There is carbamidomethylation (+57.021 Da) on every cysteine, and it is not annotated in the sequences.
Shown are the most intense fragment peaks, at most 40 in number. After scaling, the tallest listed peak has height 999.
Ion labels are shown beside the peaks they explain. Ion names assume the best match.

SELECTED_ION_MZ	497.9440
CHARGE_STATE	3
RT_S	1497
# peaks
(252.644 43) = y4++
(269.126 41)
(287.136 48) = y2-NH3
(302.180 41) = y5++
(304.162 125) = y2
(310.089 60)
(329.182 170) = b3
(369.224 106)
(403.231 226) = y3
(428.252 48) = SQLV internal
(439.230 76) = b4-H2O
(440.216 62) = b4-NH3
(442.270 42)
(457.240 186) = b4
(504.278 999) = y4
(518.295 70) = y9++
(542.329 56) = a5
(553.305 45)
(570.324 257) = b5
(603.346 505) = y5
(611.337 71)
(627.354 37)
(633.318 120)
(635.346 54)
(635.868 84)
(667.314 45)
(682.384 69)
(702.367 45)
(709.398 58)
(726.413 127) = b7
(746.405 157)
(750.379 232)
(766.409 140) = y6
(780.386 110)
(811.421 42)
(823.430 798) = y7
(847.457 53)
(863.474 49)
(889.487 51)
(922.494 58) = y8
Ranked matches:
1. LQSQLVGYVTVER | 99%
Modified residues: none; Matched intensity: 72%; Bonds covered: 9 of 12; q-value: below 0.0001

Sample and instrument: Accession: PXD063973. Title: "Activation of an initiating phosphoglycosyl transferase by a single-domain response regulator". Organism: Myxococcus xanthus DK 1622. Sample conditions: strain: DK1622 background; material: cells. Proteins were cut into peptides with trypsin. The peptide ions were fragmented by HCD; the mass spectrometer was Orbitrap Exploris 480.